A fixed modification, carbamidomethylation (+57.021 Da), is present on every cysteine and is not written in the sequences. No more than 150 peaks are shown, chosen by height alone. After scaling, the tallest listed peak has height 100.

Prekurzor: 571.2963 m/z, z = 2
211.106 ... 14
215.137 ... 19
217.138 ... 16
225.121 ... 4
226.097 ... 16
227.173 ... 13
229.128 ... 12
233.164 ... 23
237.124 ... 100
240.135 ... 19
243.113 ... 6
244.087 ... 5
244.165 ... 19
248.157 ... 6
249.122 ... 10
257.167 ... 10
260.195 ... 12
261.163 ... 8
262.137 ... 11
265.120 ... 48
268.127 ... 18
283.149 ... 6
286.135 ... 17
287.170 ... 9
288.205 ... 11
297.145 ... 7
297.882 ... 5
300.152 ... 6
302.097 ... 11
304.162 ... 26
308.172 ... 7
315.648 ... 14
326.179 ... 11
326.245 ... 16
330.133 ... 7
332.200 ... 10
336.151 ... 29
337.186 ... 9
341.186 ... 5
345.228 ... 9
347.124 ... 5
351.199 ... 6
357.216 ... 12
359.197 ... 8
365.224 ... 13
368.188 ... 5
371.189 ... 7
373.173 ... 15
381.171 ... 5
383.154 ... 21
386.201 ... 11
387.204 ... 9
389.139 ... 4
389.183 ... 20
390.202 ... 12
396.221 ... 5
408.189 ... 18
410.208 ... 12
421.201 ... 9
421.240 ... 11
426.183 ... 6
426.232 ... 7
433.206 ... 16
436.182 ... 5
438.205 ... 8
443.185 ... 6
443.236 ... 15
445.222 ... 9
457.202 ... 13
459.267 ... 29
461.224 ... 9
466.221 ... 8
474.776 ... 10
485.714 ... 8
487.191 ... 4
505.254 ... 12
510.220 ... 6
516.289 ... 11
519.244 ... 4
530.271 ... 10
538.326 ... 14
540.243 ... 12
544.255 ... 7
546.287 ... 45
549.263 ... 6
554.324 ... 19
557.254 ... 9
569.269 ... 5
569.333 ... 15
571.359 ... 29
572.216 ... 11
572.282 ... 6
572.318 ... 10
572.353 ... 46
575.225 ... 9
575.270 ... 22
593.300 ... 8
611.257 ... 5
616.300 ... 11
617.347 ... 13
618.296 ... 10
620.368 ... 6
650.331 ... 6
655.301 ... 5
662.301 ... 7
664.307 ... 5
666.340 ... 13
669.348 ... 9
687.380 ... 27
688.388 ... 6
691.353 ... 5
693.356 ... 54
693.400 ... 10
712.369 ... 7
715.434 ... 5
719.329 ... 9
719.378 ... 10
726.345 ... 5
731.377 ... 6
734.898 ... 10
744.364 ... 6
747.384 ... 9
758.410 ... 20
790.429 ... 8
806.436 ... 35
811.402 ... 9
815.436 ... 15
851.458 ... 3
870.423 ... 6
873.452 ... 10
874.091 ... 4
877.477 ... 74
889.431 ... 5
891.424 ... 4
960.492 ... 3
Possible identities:
* TYALFLEER	99%
Modified residues: none; Chemical formula: C53H80N12O16; Calculated monoisotopic mass: 1140.5815 Da; Precursor error: -3.0 ppm; Explained intensity: 26%; Measured neutral mass: 1140.578 Da; Residues whose order the peaks leave open: T1-Y2, E8-R9
Peak labels: 304.162 (y2); 433.206 (y3); 546.287 (y4); 693.356 (y5); 806.436 (y6); 877.477 (y7); 265.120 (b2); 336.151 (b3); 237.124 (a2); 390.202 (internal-FLE); 519.244 (internal-FLEE)

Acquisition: The sample originates from Arabidopsis thaliana. Recorded for this sample: extract: IgG bead affinity purification, in-gel tryptic digest. Proteins were digested with trypsin. Instrument = maXis.